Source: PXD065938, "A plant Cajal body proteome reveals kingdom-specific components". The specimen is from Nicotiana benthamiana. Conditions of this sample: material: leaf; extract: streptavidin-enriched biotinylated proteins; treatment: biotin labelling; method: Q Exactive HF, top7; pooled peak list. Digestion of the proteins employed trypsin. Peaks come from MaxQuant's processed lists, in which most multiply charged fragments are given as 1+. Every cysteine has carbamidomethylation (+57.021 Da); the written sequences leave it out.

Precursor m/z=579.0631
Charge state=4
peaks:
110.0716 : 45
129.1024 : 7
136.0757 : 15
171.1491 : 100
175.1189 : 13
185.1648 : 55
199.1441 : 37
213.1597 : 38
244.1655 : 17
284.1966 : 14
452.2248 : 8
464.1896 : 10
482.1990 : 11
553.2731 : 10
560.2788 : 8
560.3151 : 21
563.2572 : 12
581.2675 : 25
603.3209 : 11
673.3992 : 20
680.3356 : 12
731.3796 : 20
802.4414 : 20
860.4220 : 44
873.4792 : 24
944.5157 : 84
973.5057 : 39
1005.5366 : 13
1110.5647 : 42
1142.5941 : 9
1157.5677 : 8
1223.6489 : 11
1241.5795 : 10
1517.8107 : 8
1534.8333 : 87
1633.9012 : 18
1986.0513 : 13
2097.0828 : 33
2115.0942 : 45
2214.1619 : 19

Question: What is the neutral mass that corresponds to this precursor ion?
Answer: First m/z − 1.00728, then × 4: 2312.223 Da.

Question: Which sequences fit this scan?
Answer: VVEGTGHVPTLLHLEQSNQVR (confidence 99%)

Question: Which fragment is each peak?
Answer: {"a2+": 171.1491, "y13+": 1534.8333, "y19+": 2115.0942, "Imm-H": 110.0716, "y7+": 860.4220, "y9+": 1110.5647, "y8+": 973.5057, "b2+": 199.1441, "y19-H2O+": 2097.0828, "y6+": 731.3796, "y20+": 2214.1619, "y14+": 1633.9012, "y18+": 1986.0513, "y1+": 175.1189, "b7+": 680.3356, "y5+": 603.3209, "y10+": 1223.6489, "y13-NH3+": 1517.8107}

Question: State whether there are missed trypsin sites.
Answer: None.

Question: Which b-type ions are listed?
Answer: b2 and b7.